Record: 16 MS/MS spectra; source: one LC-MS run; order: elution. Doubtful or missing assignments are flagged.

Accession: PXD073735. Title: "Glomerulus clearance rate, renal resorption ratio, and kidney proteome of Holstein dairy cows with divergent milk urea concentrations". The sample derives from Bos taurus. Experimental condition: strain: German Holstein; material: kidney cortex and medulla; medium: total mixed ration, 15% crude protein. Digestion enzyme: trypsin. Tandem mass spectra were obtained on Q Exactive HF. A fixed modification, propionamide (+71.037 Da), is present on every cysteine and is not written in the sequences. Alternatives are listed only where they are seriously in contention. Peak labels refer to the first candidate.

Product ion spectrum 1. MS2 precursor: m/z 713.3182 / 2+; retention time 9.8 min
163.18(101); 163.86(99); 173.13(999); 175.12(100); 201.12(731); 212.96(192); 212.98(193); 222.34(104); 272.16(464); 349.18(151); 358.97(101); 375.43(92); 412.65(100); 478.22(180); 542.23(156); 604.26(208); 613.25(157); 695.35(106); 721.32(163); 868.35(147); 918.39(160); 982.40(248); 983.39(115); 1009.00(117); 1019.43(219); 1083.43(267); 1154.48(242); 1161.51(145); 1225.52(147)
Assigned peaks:
173.13,a2
175.12,y1
201.12,b2
272.16,b3
349.18,y3
478.22,y4
542.23,y9^2
604.26,y11-18^2
613.25,y11^2
721.32,y6
868.35,y7
918.39,y8-64
982.40,y8
1083.43,y9
1154.48,y10
1225.52,y11
Putative peptide: TVAATNM(+15.99)NEESSR, 99%
Elemental formula: C54H92N18O25S; Bonds covered: 9 of 12; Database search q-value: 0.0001; Observed mass: 1424.622 Da

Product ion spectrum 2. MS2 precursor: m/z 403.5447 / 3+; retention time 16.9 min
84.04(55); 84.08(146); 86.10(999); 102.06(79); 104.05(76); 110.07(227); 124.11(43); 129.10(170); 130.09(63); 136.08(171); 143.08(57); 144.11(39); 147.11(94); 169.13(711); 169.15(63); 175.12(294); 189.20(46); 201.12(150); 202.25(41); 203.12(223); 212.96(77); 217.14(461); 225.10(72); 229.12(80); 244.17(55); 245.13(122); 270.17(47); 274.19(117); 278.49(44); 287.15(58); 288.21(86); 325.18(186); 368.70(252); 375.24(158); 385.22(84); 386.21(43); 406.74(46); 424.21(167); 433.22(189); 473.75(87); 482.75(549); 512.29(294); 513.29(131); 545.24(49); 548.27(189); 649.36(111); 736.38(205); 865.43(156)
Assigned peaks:
84.04,imm. E-18
86.10,imm. L/I
102.06,imm. E
104.05,imm. M
110.07,imm. H
175.12,y1
201.12,internal-SL
217.14,a2
225.10,internal-SH
229.12,internal-VE
245.13,b2
288.21,y2
325.18,y5^2
368.70,y6^2
375.24,y3
424.21,y7-18^2
433.22,y7^2
473.75,y8-18^2
482.75,y8^2
512.29,y4
548.27,y9^2
649.36,y5
736.38,y6
865.43,y7
Putative peptide: LMVESHHSLR, 99%
Elemental formula: C51H85N17O15S; Bonds covered: 9 of 9; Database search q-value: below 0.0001; Protein's organism: Bos taurus; Observed mass: 1207.612 Da

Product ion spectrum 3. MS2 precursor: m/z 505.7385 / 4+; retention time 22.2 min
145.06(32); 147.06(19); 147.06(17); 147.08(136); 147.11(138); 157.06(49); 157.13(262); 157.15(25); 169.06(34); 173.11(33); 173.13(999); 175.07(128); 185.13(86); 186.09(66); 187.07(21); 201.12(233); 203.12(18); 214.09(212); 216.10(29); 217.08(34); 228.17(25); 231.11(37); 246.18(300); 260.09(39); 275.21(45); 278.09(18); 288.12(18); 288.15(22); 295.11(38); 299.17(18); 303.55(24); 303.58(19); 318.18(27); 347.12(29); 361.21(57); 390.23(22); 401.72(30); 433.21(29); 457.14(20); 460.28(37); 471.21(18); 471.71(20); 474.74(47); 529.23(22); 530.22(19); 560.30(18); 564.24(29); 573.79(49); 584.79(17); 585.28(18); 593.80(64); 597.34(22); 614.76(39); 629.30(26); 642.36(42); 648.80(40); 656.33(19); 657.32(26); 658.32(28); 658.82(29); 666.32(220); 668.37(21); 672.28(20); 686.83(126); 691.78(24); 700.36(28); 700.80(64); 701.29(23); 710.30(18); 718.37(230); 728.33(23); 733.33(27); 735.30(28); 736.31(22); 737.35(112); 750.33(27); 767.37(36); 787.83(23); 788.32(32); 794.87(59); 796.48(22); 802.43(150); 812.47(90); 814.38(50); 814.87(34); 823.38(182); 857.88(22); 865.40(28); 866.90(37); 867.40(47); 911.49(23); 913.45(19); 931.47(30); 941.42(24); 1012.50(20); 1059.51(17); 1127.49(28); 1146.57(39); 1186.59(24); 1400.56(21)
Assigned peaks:
145.06,internal-SG
147.08,internal-SS-28
147.11,y1
157.06,internal-SS-18
169.06,internal-GE-18
173.13,a2
175.07,internal-SS
187.07,internal-GE
201.12,b2
217.08,internal-DT
228.17,y2-18
246.18,y2
260.09,internal-SGD
288.12,internal-TGE
288.15,b3
299.17,y5^2
347.12,internal-SSGD
361.21,y3
460.28,y4
529.23,b6-18
584.79,y10-18^2
585.28,y10-17^2
593.80,y10^2
597.34,y5
658.32,y11^2
658.82,y11^2 13C
668.37,y6
686.83,y12^2
737.35,y13^2
794.87,y14^2
796.48,y7
814.38,y15-18^2
814.87,y15-17^2
823.38,y15^2
857.88,y16-18^2
866.90,y16^2
867.40,y16^2 13C
911.49,y8
1186.59,y10
Putative peptide: SLSSGDTGECTDKAHVDVK, 99%
Elemental formula: C81H134N24O34S; Bonds covered: 16 of 18; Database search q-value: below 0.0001; Observed mass: 2018.925 Da

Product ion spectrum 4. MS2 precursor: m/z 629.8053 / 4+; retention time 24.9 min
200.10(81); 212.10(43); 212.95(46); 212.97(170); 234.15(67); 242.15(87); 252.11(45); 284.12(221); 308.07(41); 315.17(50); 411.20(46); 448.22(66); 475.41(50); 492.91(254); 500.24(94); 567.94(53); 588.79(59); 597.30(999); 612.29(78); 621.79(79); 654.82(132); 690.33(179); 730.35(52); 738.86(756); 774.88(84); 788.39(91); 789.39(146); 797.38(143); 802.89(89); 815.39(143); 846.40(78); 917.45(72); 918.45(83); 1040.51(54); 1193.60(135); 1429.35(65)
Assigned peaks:
200.10,internal-AAG
212.10,internal-GGP
234.15,y2
284.12,internal-PAD
315.17,internal-KDA
492.91,y15^3
567.94,y18^3
588.79,y12-17^2
597.30,y12^2
612.29,b6-18
654.82,y13^2
690.33,y14^2
730.35,b17-18^2
738.86,y15^2
797.38,b9-18
802.89,y17^2
815.39,b9
1040.51,b12
1193.60,y12
Putative peptide: ESVKDAAGGPGAPADPGRPTGYSGSSK, 90%
Elemental formula: C105H166N32O40; Bonds covered: 7 of 26; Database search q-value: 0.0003; Protein's organism: Bos taurus; Observed mass: 2515.192 Da

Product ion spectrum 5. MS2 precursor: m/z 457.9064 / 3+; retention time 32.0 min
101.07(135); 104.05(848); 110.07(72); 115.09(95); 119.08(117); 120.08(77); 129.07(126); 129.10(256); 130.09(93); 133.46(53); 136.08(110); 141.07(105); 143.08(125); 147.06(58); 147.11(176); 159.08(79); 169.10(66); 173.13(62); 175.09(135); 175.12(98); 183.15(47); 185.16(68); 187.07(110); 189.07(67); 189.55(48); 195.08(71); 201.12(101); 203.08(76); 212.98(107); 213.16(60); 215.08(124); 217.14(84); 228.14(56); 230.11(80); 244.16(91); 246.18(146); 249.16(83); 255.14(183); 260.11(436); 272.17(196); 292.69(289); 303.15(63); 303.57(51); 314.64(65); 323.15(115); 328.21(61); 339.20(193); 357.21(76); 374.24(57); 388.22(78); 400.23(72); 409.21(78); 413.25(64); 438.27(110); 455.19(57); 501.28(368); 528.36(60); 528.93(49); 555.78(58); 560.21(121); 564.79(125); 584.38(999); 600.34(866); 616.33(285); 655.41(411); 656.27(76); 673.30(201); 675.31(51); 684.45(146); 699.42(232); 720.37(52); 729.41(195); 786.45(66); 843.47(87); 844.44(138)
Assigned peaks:
101.07,imm. Q
115.09,a2
143.08,b2
175.12,y1
255.14,y2-17
272.17,y2
400.23,y3
501.28,y4
560.21,b5
600.34,y5
656.27,b6-17
673.30,b6
699.42,y6
Putative peptide: AAECNIVVTQPR, 99%
Elemental formula: C57H98N18O19S; Bonds covered: 8 of 11; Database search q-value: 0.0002; Protein's organism: Bos taurus; Observed mass: 1370.697 Da
Probable co-eluting peptide: AGMAPLQVK (2+), giving b2 129.07, y1 147.11, y2 246.18, b3 260.11, y3 374.24, y5 584.38, y6 655.41, y7 786.45, y8 843.47

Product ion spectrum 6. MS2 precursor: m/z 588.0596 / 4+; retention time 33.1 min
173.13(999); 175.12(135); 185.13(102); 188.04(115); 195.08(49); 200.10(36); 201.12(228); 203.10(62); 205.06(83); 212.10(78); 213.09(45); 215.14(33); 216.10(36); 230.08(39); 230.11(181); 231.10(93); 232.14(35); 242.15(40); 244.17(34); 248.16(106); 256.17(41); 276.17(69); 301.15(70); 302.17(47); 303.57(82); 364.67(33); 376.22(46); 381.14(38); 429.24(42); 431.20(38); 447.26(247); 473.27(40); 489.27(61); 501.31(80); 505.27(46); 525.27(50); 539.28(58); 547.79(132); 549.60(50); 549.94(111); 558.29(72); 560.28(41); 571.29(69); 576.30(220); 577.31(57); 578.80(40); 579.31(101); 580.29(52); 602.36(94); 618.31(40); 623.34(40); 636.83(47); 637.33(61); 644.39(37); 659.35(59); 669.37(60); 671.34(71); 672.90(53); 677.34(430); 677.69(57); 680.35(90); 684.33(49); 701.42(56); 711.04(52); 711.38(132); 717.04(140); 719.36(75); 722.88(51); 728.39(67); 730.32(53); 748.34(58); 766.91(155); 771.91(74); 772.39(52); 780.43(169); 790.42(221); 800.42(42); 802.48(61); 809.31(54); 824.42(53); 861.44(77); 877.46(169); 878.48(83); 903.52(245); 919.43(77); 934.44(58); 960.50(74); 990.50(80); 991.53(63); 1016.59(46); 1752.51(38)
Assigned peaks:
173.13,a2
201.12,b2
248.16,y2
301.15,internal-TQA
302.17,b3
376.22,y3
429.24,y4-18
447.26,y4
558.29,b15^3
576.30,y5
659.35,y6-18
671.34,b12-18^2
677.34,y6
680.35,b12^2
717.04,y19^3
722.88,y13-18^2
790.42,y7
877.46,y8
960.50,y17^2
Putative peptide: SLTQAKEESEKQLSLTEAQTK, 99%
Elemental formula: C98H169N27O39; Bonds covered: 11 of 20; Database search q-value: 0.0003; Protein's organism: Bos taurus; Observed mass: 2348.209 Da

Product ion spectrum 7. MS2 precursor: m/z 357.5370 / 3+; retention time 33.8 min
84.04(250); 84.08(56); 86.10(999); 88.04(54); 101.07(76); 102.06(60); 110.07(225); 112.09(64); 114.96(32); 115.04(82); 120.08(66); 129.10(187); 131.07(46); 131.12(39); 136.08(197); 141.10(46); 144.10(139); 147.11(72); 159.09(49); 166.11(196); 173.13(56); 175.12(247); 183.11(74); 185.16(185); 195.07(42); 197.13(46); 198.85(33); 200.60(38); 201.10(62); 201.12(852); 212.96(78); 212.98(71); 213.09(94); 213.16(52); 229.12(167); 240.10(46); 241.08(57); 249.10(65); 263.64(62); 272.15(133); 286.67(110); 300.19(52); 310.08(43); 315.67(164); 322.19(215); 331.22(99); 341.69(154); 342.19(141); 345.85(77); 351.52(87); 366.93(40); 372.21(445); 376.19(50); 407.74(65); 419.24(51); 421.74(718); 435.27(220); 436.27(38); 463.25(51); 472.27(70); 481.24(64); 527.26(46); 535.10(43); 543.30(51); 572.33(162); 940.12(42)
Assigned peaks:
86.10,imm. L/I
88.04,a1
112.09,imm. R-17
166.11,y2^2
175.12,y1
185.16,internal-LV-28
201.12,a2
213.09,internal-PD
213.16,internal-LV
229.12,b2
263.64,y4-17^2
272.15,y4^2
300.19,a3
315.67,y5^2
331.22,y2
372.21,y6^2
421.74,y7^2
543.30,y4
Putative peptide: DLVLSPDRR, 99%
Elemental formula: C45H79N15O15; Bonds covered: 6 of 8; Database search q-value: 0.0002; Protein's organism: Bos taurus; Observed mass: 1069.589 Da

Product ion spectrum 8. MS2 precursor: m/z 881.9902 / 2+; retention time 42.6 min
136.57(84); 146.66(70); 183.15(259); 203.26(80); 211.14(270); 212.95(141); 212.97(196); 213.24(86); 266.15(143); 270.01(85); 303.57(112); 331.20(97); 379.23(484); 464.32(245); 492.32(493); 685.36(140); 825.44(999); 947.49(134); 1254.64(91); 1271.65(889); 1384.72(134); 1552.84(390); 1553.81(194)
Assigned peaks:
183.15,a2
211.14,b2
266.15,internal-PPA
331.20,y3
379.23,b4
464.32,a5
492.32,b5
825.44,y17^2
947.49,y10
1254.64,y13-17
1271.65,y13
1552.84,y16
Putative peptide: IPPALPVQGATAQTSPSK, 90%
Elemental formula: C78H131N21O25; Bonds covered: 6 of 17; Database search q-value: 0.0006; Protein's organism: Bos taurus; Observed mass: 1761.966 Da

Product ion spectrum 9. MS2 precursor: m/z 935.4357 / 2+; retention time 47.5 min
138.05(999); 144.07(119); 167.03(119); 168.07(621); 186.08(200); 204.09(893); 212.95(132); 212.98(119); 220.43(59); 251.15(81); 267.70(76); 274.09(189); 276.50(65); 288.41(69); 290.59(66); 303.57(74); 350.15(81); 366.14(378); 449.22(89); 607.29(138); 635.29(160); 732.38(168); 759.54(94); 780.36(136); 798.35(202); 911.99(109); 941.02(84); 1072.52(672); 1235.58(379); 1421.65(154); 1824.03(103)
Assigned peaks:
350.15,internal-PDH
449.22,b4
607.29,a5
635.29,b5
732.38,y6
780.36,b6-18
798.35,b6
1072.52,y9
1235.58,y10
1421.65,y11
Putative peptide: VPDHWYPQDLQACAR, 90%
Elemental formula: C83H120N24O24S; Bonds covered: 4 of 14; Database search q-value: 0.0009; Protein's organism: Bos taurus; Observed mass: 1868.857 Da

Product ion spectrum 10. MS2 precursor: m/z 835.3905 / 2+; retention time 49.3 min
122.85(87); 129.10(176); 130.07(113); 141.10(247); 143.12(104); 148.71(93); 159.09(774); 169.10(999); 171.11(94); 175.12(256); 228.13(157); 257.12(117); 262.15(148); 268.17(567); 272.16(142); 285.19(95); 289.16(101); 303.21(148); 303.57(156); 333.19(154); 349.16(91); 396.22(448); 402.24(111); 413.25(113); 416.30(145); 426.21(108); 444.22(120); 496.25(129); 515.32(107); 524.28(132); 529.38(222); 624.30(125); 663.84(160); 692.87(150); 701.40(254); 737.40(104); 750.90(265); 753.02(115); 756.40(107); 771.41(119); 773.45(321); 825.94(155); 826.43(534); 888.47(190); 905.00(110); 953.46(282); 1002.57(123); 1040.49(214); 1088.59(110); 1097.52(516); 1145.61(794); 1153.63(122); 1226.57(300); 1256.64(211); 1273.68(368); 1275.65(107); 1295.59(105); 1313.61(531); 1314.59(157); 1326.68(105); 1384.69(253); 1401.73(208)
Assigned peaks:
143.12,a2
159.09,imm. W
171.11,b2
175.12,y1
262.15,y2
333.19,y3
426.21,b4-18
444.22,b4
496.25,y4
624.30,y5
737.40,y6
953.46,y8
1040.49,y9
1097.52,y10
1226.57,y11
1295.59,y12-18
1313.61,y12
Putative peptide: LGWSEGSSELQYASR, 99%
Elemental formula: C72H108N20O26; Bonds covered: 12 of 14; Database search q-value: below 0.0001; Protein's organism: Bos taurus; Observed mass: 1668.766 Da
Probable co-eluting peptide: SALACTNHVWLLNR (2+), giving b3 272.16, y2 289.16, y3 402.24, y4 515.32, y5 701.40, y10 1326.68

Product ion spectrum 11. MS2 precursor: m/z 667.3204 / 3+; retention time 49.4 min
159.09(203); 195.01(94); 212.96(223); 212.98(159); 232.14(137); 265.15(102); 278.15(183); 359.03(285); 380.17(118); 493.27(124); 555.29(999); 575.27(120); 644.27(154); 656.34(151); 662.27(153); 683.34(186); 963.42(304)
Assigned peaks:
232.14,y2
278.15,y5^2
493.27,internal-PPIAN
555.29,y5
644.27,b6-18
656.34,internal-PPIANY
662.27,b6
683.34,y6
Putative peptide: QGPDYTPPIANYQPPEGR, 60%
Observed mass: 1998.939 Da

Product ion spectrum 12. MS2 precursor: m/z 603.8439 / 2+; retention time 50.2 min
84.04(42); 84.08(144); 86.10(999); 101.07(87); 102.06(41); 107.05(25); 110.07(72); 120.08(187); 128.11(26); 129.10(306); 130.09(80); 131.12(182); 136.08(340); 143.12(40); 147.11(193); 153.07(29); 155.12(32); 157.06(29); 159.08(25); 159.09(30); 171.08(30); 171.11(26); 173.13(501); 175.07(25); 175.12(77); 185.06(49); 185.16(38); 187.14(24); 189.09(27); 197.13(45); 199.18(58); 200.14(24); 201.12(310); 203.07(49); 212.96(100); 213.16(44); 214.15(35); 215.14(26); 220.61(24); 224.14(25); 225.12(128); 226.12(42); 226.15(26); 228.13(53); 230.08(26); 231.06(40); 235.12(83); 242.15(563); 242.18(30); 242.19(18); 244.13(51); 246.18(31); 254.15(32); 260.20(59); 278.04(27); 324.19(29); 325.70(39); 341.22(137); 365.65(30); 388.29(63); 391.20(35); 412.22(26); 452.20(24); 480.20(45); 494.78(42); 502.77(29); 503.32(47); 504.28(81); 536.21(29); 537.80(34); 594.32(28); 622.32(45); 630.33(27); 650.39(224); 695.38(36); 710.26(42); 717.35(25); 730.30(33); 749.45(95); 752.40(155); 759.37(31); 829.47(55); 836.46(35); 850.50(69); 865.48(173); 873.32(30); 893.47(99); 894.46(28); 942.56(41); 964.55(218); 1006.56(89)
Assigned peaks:
84.04,imm. Q-17
84.08,imm. K-17
86.10,imm. L/I
101.07,imm. Q
120.08,imm. F
129.10,y1-18
130.09,y1-17
147.11,y1
214.15,a2
224.14,b2-18
225.12,b2-17
242.15,b2
246.18,y2
324.19,b3-17
341.22,b3
537.80,y10-18^2
594.32,y5
695.38,y6
752.40,y7
865.48,y8
964.55,y9
Putative peptide: LQVLGTNSFVK at M+1, 85%
Elemental formula: C55H92N14O16; Bonds covered: 7 of 10; Observed mass: 1205.673 Da (M+1 peak)
Probable co-eluting peptide: DDPHACYSTVFDKLK (3+), giving b2 231.06, y2 260.20, y3 388.29, y4 503.32, b5 536.21, y5 650.39, b6 710.26, y6 749.45, y7 850.50, b7 873.32

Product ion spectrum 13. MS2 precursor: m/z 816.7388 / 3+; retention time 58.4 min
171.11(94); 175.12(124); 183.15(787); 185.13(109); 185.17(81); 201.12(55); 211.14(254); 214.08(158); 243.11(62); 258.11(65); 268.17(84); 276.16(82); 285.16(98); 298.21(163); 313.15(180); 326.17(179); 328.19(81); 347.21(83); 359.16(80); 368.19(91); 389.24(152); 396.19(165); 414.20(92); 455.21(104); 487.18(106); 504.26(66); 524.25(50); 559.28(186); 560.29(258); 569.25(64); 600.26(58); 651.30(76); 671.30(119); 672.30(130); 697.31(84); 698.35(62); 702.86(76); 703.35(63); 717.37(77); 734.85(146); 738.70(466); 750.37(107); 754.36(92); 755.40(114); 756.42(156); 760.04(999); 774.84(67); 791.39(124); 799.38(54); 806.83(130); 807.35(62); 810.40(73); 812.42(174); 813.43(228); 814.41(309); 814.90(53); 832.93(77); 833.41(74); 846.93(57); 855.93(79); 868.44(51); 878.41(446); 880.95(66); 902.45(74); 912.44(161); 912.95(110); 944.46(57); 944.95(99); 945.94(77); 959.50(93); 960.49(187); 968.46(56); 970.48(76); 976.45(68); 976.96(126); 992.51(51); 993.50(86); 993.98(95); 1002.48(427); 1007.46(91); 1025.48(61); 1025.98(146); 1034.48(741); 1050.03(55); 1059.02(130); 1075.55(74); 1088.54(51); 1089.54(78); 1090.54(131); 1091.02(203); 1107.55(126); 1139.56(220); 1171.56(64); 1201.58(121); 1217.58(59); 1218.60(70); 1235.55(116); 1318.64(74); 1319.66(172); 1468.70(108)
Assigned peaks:
171.11,b2
268.17,b3
276.16,y2
326.17,internal-PID
389.24,y3
455.21,internal-PIDE
487.18,internal-DENQ
504.26,y4
569.25,internal-PIDEN
651.30,y5
734.85,y12^2
750.37,y6
760.04,y19^3
791.39,y13^2
912.44,y15^2
968.46,y16-17^2
976.96,y16^2
992.51,y8
1002.48,y17-64^2
1025.48,y17-18^2
1025.98,y17-17^2
1034.48,y17^2
1059.02,y18-64^2
1075.55,y9-64
1091.02,y18^2
1468.70,y12
Putative peptide: GLPIDENQLSLEM(+15.99)NKVM(+15.99)DLEK, 99%
Elemental formula: C103H174N26O38S2; Bonds covered: 13 of 20; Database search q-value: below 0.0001; Protein's organism: Bos taurus; Observed mass: 2447.195 Da

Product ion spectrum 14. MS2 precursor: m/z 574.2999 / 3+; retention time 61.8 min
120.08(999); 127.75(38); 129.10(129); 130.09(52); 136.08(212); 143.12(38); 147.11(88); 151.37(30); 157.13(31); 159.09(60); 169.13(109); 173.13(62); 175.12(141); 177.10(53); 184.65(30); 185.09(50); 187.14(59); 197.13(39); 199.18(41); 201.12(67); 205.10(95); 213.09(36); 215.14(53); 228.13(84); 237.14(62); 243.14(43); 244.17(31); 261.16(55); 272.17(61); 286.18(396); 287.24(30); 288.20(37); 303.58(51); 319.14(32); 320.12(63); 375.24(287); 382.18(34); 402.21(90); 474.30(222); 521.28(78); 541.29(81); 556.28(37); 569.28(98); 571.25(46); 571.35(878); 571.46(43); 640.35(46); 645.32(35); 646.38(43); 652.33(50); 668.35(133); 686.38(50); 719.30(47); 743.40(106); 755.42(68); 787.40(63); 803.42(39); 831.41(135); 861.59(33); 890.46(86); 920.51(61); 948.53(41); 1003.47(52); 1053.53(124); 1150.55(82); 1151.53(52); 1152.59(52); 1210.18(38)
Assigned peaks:
120.08,imm. F
136.08,imm. Y
173.13,internal-SL-28
175.12,y1
177.10,a2
185.09,internal-DP-28
201.12,internal-SL
205.10,b2
213.09,internal-DP
228.13,internal-NI
237.14,internal-HV
286.18,y5^2
288.20,y2
319.14,b3
320.12,internal-FGD
375.24,y3
474.30,y4
541.29,a5
569.28,b5
571.35,y5
640.35,a6
645.32,y11^2
668.35,b6
686.38,y6
743.40,y7
787.40,y14^2
803.42,a7
831.41,b7
890.46,y8
1053.53,y9
1150.55,b10
1152.59,y10
Putative peptide: FGNIHVYFGDPVSLR, 99%
Elemental formula: C81H117N21O21; Bonds covered: 14 of 14; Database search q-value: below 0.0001; Protein's organism: Bos taurus; Observed mass: 1719.878 Da

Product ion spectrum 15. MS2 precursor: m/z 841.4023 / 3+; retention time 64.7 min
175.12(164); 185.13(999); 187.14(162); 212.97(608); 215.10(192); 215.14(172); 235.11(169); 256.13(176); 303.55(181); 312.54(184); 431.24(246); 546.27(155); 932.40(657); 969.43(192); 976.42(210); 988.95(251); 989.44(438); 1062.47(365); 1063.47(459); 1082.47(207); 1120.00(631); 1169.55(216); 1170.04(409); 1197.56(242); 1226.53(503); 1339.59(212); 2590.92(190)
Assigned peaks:
185.13,b2
215.10,internal-VD
431.24,y3
546.27,y4
932.40,y16^2
976.42,y8
988.95,b18^2
989.44,b18^2 13C
1062.47,y18^2
1063.47,y9
1120.00,y19^2
1169.55,y20^2
1170.04,y20^2 13C
1226.53,y10
Putative peptide: LAVDFLSNEGHIYSTVDDDHFK, 90%
Elemental formula: C113H164N28O38; Bonds covered: 9 of 21; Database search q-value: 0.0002; Observed mass: 2521.185 Da

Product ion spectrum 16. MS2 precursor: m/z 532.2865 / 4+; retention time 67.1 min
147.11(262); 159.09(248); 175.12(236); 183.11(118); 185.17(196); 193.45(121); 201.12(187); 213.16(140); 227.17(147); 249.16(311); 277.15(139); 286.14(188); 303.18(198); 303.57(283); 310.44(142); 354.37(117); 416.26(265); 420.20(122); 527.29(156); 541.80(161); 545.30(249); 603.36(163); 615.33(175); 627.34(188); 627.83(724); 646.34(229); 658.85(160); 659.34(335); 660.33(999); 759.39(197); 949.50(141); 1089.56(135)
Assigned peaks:
175.12,y1
185.17,internal-IV-28
213.16,internal-IV
303.18,y2
416.26,y3
527.29,y4-18
541.80,b9^2
545.30,y4
627.83,b11^2
660.33,y5
759.39,y6
Putative peptide: VHKTFDIQLGDIVDEIQR, 90%
Elemental formula: C94H152N26O30; Bonds covered: 8 of 17; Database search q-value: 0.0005; Protein's organism: Bos taurus; Observed mass: 2125.117 Da